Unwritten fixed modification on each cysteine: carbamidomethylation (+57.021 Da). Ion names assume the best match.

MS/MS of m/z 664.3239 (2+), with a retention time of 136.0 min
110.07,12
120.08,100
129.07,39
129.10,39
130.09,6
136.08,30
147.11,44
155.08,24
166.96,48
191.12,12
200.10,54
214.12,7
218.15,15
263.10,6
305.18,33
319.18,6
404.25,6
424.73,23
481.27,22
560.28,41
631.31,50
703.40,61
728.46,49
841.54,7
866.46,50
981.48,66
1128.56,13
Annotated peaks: [(147.11, "y1 +K"), (218.15, "y2 +A"), (305.18, "y3 +S"), (404.25, "y4 +V"), (703.40, "y7 +GLE"), (866.46, "y8 +Y"), (981.48, "y9 +D"), (1128.56, "y10 +F"), (129.07, "b2 +AG"), (200.10, "b3 +A"), (129.10, "y1-H2O"), (130.09, "y1-NH3"), (424.73, "y8-H2O^2"), (263.10, "internal FD"), (120.08, "F immonium"), (136.08, "Y immonium")]
Proposed peptide: AGAFDYGLEVSAK (90%)
Molecular formula: C60H90N14O20
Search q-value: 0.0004
Protein match: Microcin C transporter-periplasmic binding protein (yejA, Q88FF0)
Species: Pseudomonas putida
Neutral mass: 1326.633 Da

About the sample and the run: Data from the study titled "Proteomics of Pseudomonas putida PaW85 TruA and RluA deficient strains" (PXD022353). organism=Pseudomonas putida KT2440. Experimental condition: strain: PaW85 (KT2440 isogenic); material: whole cells; genotype: wild type; medium: M9 glucose + casamino acids; time: mid-log phase. Proteolysis was carried out with trypsin. Which instrument? LTQ Orbitrap XL.